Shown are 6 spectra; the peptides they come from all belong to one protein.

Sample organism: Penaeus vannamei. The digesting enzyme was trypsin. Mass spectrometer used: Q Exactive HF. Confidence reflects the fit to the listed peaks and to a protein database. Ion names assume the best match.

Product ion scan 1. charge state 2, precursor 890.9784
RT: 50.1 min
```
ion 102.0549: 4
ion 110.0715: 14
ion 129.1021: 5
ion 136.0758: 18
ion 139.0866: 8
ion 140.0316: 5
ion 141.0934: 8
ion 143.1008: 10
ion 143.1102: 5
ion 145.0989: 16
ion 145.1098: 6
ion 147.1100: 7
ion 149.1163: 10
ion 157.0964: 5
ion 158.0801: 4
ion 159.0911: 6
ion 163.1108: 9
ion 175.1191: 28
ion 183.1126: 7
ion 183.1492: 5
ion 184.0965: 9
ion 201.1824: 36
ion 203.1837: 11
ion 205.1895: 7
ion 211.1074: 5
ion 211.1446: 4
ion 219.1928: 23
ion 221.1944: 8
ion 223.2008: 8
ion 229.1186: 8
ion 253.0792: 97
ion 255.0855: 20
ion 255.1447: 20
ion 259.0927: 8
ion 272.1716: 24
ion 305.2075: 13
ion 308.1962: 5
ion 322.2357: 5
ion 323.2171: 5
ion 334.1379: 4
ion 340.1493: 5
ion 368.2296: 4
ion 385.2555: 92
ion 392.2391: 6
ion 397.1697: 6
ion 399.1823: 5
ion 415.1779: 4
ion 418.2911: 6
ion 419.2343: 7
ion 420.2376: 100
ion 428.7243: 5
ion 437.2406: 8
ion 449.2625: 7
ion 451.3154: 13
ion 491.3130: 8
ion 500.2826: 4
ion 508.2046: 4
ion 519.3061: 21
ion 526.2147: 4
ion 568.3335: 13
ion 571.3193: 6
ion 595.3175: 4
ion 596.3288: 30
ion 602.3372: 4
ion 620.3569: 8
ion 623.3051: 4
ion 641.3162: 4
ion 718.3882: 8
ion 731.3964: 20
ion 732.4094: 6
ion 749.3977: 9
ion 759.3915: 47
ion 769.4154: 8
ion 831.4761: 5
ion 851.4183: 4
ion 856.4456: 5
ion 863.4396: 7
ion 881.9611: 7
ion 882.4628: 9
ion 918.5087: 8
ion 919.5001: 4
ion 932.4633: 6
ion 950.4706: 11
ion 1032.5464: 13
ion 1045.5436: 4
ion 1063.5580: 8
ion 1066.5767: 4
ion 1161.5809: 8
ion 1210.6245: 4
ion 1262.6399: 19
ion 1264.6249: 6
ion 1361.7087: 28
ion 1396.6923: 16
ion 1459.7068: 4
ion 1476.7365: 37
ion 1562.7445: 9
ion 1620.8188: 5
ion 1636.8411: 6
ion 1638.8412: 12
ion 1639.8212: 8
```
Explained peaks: 175.1191 -> y1 +R, 272.1716 -> y2 +P, 385.2555 -> y3 +L, 500.2826 -> y4 +D, 571.3193 -> y5 +A, 718.3882 -> y6 +F, 831.4761 -> y7 +I, 918.5087 -> y8 +S, 1032.5464 -> y9 +N, 1161.5809 -> y10 +E, 1262.6399 -> y11 +T, 1361.7087 -> y12 +V, 420.2376 -> b1 +[+304.2054]-D, 519.3061 -> b2 +V, 620.3569 -> b3 +T, 749.3977 -> b4 +E, 863.4396 -> b5 +N, 950.4706 -> b6 +S, 1063.5580 -> b7 +I, 1210.6245 -> b8 +F, 1396.6923 -> b10 +AD, 255.1447 -> y2-NH3, 368.2296 -> y3-NH3, 623.3051 -> y11-NH3++, 932.4633 -> b6-H2O, 1045.5436 -> b7-H2O, 1264.6249 -> b9-NH3, 491.3130 -> a2, 881.9611 -> p-H2O++, 882.4628 -> p-NH3++, 183.1492 -> internal LP-CO, 211.1446 -> internal LP, 229.1186 -> internal DL, 334.1379 -> internal FAD, 102.0549 -> immonium E
Proposed sequence: [+304.2054]-DVTENSIFADLPR [99%]

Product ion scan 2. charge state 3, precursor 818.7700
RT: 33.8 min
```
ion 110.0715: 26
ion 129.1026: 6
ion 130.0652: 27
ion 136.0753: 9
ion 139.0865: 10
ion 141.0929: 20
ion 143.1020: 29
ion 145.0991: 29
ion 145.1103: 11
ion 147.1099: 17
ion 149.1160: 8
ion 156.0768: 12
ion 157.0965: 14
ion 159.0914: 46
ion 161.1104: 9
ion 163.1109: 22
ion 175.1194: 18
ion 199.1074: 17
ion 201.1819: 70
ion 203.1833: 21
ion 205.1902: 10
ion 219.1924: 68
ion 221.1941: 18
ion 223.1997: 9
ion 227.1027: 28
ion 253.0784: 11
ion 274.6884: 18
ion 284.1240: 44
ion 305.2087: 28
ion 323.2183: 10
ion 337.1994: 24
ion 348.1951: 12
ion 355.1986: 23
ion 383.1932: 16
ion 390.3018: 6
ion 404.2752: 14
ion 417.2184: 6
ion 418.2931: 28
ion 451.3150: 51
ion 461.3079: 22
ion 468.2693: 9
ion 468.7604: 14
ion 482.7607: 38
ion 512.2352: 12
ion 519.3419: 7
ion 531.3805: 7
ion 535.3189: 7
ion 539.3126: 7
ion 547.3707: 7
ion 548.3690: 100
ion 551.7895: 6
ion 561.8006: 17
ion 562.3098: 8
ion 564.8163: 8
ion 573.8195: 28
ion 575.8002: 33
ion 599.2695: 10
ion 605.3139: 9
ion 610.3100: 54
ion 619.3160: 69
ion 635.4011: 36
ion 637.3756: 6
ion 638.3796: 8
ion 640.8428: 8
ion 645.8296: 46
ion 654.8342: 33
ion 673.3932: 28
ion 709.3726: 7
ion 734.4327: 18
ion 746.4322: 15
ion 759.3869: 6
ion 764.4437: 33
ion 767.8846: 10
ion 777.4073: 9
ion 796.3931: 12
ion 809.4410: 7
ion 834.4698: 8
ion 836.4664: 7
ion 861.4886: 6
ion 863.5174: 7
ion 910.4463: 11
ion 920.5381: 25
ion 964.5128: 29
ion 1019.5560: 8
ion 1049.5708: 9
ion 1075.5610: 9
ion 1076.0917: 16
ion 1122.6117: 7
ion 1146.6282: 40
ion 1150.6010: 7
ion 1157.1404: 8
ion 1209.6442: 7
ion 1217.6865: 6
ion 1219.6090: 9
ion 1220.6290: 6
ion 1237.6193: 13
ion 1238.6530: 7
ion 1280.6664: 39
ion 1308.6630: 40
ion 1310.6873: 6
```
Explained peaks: 451.3150 -> y1 +K[+304.2054], 548.3690 -> y2 +P, 274.6884 -> y2++, 635.4011 -> y3 +S, 764.4437 -> y4 +E, 863.5174 -> y5 +V, 920.5381 -> y6 +G, 1049.5708 -> y7 +E, 1146.6282 -> y8 +P, 573.8195 -> y8++, 461.3079 -> b1 +[+304.2054]-R, 673.3932 -> b3 +PD, 337.1994 -> b3++, 964.5128 -> b5 +YQ, 482.7607 -> b5++, 1150.6010 -> b6 +W, 575.8002 -> b6++, 1237.6193 -> b7 +S, 619.3160 -> b7++, 1308.6630 -> b8 +A, 654.8342 -> b8++, 767.8846 -> b10++ +PE, 796.3931 -> b11++ +G, 910.4463 -> b13++ +VE, 746.4322 -> y4-H2O, 564.8163 -> y8-H2O++, 1219.6090 -> b7-H2O, 610.3100 -> b7-H2O++, 645.8296 -> b8-H2O++, 1280.6664 -> a8, 129.1026 -> internal GV-CO, 157.0965 -> internal GV, 199.1074 -> internal PE-CO, 227.1027 -> internal PE, 284.1240 -> internal PEG, 383.1932 -> internal PEGV, 512.2352 -> internal PEGVE, 599.2695 -> internal PEGVES, 136.0753 -> immonium Y, 159.0914 -> immonium W
Proposed sequence: [+304.2054]-RPDYQWSAPEGVESPK[+304.2054] [99%]

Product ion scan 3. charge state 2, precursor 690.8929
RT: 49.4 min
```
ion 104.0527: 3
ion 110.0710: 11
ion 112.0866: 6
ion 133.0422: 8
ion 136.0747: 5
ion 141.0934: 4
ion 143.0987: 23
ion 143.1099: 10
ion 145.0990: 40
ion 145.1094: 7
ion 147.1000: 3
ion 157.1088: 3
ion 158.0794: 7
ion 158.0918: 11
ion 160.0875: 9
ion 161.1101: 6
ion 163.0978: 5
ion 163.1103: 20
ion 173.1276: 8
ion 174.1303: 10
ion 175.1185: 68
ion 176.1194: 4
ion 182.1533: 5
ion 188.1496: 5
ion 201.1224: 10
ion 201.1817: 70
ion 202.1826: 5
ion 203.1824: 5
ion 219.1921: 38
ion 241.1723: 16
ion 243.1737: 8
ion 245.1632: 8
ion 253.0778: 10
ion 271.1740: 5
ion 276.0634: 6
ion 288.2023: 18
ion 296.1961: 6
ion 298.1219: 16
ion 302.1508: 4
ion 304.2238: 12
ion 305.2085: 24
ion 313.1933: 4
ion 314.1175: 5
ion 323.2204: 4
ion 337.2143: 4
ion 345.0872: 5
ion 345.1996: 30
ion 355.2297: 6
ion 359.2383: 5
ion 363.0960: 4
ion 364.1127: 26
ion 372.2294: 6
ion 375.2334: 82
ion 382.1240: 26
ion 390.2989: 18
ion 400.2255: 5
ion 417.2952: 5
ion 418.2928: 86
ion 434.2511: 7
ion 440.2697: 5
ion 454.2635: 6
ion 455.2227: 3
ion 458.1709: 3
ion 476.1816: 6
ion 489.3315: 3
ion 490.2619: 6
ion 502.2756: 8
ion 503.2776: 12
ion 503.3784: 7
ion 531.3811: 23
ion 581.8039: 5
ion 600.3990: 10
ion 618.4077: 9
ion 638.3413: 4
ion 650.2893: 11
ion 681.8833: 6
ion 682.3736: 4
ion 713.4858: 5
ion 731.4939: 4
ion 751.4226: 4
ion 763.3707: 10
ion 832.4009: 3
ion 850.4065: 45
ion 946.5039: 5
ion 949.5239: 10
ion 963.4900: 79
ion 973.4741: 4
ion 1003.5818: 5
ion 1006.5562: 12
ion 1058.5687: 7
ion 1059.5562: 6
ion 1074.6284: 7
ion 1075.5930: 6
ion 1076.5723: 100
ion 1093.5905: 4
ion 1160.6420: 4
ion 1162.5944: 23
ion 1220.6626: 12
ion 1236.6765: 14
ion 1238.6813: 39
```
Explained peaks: 175.1185 -> y1 +R, 288.2023 -> y2 +I, 375.2334 -> y3 +S, 490.2619 -> y4 +D, 650.2893 -> y5 +C[+57.0215], 763.3707 -> y6 +L, 850.4065 -> y7 +S, 963.4900 -> y8 +L, 418.2928 -> b1 +[+304.2054]-L, 531.3811 -> b2 +L, 618.4077 -> b3 +S, 731.4939 -> b4 +L, 1006.5562 -> b6 +C[+57.0215]D, 1093.5905 -> b7 +S, 157.1088 -> y1-H2O, 158.0918 -> y1-NH3, 271.1740 -> y2-NH3, 832.4009 -> y7-H2O, 600.3990 -> b3-H2O, 713.4858 -> b4-H2O, 390.2989 -> a1, 503.3784 -> a2, 681.8833 -> p-H2O++, 682.3736 -> p-NH3++, 345.0872 -> internal C[+57.0215]DS-H2O, 363.0960 -> internal C[+57.0215]DS, 476.1816 -> internal SLC[+57.0215]D, 112.0866 -> immonium R-NH3, 133.0422 -> immonium C(cam)
Proposed sequence: [+304.2054]-LLSLC[+57.0215]DSIR [99%]

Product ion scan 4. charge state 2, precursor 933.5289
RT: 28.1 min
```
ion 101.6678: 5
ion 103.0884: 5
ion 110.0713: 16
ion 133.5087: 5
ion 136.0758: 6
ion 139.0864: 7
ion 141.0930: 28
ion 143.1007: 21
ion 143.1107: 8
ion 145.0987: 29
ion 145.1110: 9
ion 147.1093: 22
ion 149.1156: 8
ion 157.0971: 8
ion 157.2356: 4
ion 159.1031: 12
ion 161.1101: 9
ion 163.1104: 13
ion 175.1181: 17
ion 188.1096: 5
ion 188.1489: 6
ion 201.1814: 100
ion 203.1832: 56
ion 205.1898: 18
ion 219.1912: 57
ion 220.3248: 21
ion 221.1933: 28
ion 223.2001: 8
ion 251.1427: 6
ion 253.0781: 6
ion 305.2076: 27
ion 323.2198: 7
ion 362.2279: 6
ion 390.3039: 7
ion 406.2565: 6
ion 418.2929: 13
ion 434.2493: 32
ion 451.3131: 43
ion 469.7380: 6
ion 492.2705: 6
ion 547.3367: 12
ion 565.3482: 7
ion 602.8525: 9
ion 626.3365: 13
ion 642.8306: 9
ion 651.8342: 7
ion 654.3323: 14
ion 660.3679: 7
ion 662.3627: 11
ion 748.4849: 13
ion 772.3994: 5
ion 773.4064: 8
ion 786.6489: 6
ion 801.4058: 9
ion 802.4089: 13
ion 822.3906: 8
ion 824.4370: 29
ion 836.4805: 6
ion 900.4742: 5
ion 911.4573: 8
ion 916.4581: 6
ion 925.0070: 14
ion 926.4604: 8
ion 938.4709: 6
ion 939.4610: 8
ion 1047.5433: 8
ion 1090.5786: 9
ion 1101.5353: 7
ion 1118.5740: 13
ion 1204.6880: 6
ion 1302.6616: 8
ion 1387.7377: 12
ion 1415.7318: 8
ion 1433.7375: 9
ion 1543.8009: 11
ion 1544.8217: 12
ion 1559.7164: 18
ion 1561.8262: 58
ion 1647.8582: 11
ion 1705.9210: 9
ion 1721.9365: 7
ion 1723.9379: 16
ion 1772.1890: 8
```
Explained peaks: 451.3131 -> y1 +K[+304.2054], 748.4849 -> y4 +PSI, 1204.6880 -> y9, 602.8525 -> y9++, 660.3679 -> y10++ +D, 418.2929 -> b1 +[+304.2054]-L, 547.3367 -> b2 +E, 662.3627 -> b3 +D, 1047.5433 -> b7, 1118.5740 -> b8 +A, 1302.6616 -> b10 +PS, 651.8342 -> b10++, 1415.7318 -> b11 +I, 916.4581 -> b5-NH3, 1101.5353 -> b8-NH3, 642.8306 -> b10-H2O++, 390.3039 -> a1, 1090.5786 -> a8, 1387.7377 -> a11, 925.0070 -> p-NH3++
Proposed sequence: [+304.2054]-LEDRDGGAPSIK[+304.2054] [99%]

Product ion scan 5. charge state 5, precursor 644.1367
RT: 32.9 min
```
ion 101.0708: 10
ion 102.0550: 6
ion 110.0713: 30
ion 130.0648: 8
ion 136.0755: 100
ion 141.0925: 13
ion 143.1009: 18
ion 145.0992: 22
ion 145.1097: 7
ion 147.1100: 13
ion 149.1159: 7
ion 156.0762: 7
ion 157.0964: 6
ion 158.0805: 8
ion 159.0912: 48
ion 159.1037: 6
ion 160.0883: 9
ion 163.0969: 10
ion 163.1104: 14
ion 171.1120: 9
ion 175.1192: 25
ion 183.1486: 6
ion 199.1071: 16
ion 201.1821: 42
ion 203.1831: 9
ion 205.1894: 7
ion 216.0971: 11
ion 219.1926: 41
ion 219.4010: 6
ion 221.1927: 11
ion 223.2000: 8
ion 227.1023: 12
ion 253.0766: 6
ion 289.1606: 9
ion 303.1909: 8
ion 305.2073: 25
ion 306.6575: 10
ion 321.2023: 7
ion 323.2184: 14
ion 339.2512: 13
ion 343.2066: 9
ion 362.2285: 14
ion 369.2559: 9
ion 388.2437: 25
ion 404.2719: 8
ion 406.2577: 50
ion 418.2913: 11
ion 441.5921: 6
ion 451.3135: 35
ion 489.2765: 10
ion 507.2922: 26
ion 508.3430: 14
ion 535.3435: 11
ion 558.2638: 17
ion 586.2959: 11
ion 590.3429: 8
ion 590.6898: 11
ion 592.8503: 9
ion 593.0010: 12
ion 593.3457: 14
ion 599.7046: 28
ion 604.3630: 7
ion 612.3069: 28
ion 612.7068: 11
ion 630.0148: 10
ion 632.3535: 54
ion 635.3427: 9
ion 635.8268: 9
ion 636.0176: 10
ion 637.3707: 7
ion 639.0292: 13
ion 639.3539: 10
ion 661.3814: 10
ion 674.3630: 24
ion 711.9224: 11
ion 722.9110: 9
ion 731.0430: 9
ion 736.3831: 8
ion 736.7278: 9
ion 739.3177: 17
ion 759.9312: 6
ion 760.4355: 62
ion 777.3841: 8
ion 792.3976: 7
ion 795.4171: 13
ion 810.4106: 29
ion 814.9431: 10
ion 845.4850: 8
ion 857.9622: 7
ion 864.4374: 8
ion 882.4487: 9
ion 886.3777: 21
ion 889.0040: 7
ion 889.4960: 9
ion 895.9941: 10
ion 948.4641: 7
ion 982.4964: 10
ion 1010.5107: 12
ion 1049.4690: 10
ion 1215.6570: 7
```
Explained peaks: 451.3135 -> y1 +K[+304.2054], 508.3430 -> y2 +G, 637.3707 -> y3 +E, 535.3435 -> y4++ +K[+304.2054], 592.8503 -> y5++ +D, 661.3814 -> y6++ +H, 711.9224 -> y7++ +T, 760.4355 -> y8++ +P, 507.2922 -> y8+++, 845.4850 -> y10++ +GL, 889.0040 -> y11++ +S, 593.0010 -> y11+++, 636.0176 -> y12+++ +E, 674.3630 -> y13+++ +D, 736.3831 -> y14+++ +W, 406.2577 -> b1 +[+304.2054]-T, 632.3535 -> b3 +PE, 795.4171 -> b4 +Y, 882.4487 -> b5 +S, 1010.5107 -> b6 +Q, 864.4374 -> b5-H2O, 604.3630 -> a3, 101.0708 -> immonium Q, 102.0550 -> immonium E, 110.0713 -> immonium H, 136.0755 -> immonium Y, 159.0912 -> immonium W
Proposed sequence: [+304.2054]-TPEYSQWDESGLPTHDK[+304.2054]EGK[+304.2054] [99%]

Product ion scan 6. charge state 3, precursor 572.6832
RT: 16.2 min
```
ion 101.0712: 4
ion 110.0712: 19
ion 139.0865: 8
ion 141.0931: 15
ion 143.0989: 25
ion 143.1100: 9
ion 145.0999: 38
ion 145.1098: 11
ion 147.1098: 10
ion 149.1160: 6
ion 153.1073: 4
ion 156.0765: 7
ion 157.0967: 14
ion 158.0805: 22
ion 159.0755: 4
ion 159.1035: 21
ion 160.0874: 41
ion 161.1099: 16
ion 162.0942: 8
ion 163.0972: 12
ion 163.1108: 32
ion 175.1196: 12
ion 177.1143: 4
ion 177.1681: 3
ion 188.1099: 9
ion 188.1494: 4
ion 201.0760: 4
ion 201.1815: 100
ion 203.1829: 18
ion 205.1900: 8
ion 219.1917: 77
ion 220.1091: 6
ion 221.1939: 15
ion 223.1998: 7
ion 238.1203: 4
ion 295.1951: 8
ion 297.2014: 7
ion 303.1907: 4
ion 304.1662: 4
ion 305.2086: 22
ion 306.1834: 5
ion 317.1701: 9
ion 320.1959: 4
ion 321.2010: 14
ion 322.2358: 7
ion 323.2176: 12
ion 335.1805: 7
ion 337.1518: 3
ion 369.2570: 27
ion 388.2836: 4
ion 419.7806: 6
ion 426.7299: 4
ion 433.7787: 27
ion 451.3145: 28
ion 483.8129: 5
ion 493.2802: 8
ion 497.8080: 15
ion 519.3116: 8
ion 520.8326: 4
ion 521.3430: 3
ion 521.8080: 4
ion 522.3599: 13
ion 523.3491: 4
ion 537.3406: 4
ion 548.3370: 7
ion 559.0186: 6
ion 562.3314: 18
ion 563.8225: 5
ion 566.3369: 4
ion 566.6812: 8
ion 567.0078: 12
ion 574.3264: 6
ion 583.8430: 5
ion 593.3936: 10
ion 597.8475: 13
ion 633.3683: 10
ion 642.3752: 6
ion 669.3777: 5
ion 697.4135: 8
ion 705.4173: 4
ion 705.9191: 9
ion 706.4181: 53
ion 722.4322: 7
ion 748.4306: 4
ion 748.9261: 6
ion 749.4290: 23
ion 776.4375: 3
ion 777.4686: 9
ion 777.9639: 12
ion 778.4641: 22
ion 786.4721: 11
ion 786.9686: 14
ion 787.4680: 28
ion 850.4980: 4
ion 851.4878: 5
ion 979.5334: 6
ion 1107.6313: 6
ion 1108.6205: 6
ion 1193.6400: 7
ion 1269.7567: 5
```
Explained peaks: 451.3145 -> y1 +K[+304.2054], 522.3599 -> y2 +A, 593.3936 -> y3 +A, 297.2014 -> y3++, 722.4322 -> y4 +E, 850.4980 -> y5 +Q, 979.5334 -> y6 +E, 369.2570 -> b1++ +[+304.2054]-K[+304.2054], 433.7787 -> b2++ +E, 497.8080 -> b3++ +Q, 562.3314 -> b4++ +E, 597.8475 -> b5++ +A, 633.3683 -> b6++ +A, 705.4173 -> y4-NH3, 566.6812 -> p-H2O+++, 567.0078 -> p-NH3+++, 101.0712 -> immonium Q
Proposed sequence: [+304.2054]-K[+304.2054]EQEAAK[+304.2054] [99%]

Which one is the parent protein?
Cysteine--tRNA ligase, cytoplasmic (C7M84_014394, A0A3R7QHD6).

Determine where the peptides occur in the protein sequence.
RPDYQWSAPEGVESPK (4-19), DVTENSIFADLPR (194-206), LLSLCDSIR (588-596), LEDRDGGAPSIK (607-618), KEQEAAK (633-639), TPEYSQWDESGLPTHDKEGK (671-690).

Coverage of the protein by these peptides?
They account for 77 of the protein's 719 residues (11%).